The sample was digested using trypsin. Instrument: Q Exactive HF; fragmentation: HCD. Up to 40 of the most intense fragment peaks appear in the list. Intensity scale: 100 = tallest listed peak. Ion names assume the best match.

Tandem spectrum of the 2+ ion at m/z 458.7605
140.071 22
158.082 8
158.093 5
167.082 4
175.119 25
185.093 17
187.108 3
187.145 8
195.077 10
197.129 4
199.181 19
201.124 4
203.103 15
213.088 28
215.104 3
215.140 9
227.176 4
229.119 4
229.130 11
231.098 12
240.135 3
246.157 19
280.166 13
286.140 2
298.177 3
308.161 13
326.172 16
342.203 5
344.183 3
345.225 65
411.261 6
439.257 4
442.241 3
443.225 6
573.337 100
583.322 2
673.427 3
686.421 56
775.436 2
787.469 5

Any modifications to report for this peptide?
Modifications to report: none.

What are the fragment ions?
  175.119 y(1) +R
  246.157 y(2) +A
  345.225 y(3) +V
  573.337 y(5) +ID
  686.421 y(6) +L
  787.469 y(7) +T
  231.098 b(2) +ET
  344.183 b(3) +L
  158.093 y(1)-NH3
  229.130 y(2)-NH3
  442.241 y(4)-H2O
  443.225 y(4)-NH3
  213.088 b(2)-H2O
  326.172 b(3)-H2O
  439.257 b(4)-H2O
  203.103 a(2)
  187.108 internal DV-CO
  187.145 internal TL-CO
  197.129 internal TL-H2O
  199.181 internal LI-CO
  201.124 internal ID-CO
  215.104 internal DV
  215.140 internal TL
  227.176 internal LI
  229.119 internal ID
  286.140 internal DVA
  342.203 internal LID

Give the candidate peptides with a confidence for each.
ETLIDVAR
Confidence in the match: 0.99

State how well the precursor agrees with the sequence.
Since the calculated m/z is 458.7585, the error works out to +4.3 ppm.

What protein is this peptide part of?
T-complex protein 1 subunit zeta (CCT6A, P40227), residues 146 to 153.

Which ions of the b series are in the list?
b2 and b3.

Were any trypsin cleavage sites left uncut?
No missed cleavages.